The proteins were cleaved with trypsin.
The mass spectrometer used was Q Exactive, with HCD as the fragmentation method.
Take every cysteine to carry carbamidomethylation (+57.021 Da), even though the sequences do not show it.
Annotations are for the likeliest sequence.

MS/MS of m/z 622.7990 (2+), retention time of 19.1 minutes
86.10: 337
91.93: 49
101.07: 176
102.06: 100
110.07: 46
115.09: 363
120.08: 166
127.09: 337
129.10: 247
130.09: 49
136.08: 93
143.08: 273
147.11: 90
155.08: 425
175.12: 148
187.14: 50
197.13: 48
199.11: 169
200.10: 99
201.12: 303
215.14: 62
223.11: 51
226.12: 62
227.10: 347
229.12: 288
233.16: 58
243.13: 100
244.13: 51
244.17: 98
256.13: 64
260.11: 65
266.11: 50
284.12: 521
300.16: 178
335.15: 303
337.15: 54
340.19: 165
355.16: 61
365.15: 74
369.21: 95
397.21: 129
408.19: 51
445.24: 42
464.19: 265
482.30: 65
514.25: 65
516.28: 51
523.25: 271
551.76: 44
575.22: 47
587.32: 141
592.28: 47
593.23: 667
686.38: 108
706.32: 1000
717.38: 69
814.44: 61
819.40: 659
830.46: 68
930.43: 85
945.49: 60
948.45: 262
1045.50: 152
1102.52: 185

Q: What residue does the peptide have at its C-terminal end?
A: R = arginine.

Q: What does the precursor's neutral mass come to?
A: It comes to 1243.583 Da, via (m/z − 1.00728) × 2.

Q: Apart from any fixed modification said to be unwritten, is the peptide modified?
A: No modification to report.

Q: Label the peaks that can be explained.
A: 175.12 y_1 | 335.15 y_2 | 464.19 y_3 | 593.23 y_4 | 706.32 y_5 | 819.40 y_6 | 948.45 y_7 | 1045.50 y_8 | 523.25 y_8^2+ | 1102.52 y_9 | 551.76 y_9^2+ | 143.08 b_2 | 200.10 b_3 | 575.22 y_4-18 | 930.43 y_7-18 | 514.25 y_8-18^2+ | 408.19 b_5-18 | 115.09 a_2 | 127.09 internal GP-28 | 155.08 internal GP | 199.11 internal PE-28 | 215.14 internal EL-28 | 226.12 internal AGP | 227.10 internal PE | 243.13 internal EL | 266.11 internal GPE-18 | 284.12 internal GPE | 340.19 internal PEL | 355.16 internal AGPE | 397.21 internal GPEL | 86.10 imm. L/I | 102.06 imm. E

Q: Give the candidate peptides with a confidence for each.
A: AAGPELLEECR (prob. 0.99)

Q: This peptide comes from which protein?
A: Appr-1-p processing domain protein (Cthe_2058, A3DH36, Acetivibrio thermocellus), residues 40 to 50; it is shared, with other genes numbering 2.

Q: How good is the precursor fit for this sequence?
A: The theoretical value, m/z 622.8006, yields a relative error of -2.6 ppm.